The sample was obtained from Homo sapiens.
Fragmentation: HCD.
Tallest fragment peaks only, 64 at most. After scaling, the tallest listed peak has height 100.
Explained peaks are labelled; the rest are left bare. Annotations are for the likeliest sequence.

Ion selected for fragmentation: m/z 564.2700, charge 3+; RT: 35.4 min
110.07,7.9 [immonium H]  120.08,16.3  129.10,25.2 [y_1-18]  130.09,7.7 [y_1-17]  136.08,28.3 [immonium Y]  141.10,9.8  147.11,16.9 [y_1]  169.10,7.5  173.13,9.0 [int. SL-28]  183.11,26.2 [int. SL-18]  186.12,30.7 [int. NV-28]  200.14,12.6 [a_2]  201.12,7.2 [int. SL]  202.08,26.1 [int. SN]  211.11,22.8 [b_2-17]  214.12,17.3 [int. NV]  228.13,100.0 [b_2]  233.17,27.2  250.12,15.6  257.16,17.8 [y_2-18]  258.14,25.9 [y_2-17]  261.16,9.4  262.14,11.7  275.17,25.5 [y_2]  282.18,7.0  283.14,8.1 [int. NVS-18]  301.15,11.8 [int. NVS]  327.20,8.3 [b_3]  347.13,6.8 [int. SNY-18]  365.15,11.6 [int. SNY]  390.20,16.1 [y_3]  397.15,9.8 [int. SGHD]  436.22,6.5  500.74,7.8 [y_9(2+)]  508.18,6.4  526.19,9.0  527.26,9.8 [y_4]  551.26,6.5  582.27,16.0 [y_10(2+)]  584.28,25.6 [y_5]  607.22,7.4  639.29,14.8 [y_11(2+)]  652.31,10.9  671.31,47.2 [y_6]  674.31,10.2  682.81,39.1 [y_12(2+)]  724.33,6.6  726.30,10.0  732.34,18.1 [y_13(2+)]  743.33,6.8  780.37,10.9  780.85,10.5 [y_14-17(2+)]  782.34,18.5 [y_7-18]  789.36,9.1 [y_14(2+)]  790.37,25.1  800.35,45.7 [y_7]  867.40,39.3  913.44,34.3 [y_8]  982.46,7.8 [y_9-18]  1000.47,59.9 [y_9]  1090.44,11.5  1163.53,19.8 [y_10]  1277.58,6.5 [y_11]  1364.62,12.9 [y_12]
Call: INVSNYSLESGHDQK (90%)
Mods: none | Monoisotopic mass: 1689.7958 Da | Error: -4.5 ppm | Intensity explained: 76% | Backbone bonds with an ion: 14 of 14 | Precursor neutral mass: 1689.788 Da